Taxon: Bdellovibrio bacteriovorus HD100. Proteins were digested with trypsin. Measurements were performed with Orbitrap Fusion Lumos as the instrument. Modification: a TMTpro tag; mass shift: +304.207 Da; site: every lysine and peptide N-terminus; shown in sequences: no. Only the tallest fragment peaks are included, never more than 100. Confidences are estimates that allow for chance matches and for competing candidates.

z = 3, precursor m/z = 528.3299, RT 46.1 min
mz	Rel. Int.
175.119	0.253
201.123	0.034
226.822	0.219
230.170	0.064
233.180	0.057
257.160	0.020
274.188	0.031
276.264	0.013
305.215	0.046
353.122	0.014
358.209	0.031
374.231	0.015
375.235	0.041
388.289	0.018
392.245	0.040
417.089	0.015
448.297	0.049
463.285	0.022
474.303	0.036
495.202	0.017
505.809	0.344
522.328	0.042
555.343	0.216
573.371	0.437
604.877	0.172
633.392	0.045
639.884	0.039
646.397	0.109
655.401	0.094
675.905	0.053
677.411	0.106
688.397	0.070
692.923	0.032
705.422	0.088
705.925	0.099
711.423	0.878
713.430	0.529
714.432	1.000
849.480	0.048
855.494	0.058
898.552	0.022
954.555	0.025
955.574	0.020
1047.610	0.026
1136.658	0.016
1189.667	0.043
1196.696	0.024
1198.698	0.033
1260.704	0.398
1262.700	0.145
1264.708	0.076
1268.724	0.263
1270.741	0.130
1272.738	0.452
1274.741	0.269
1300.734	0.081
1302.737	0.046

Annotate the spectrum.
y1 +R (175.119), y2 +V (274.188), y3 +T (375.235), y4 +V (474.303), y5 +V (573.371), y6 +D (688.397), b1 +S (392.245), b2 +A (463.285), b3^2 +K (448.297), b4^2 +D (505.809), b5^2 +V (555.343), b6^2 +V (604.877), b7^2 +T (655.401), y2-17 (257.160), y3-17 (358.209), b7-18^2 (646.397), precursor-18^3 (522.328), whole tag (305.215)

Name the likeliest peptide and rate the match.
- SAKDVVTVR (secure)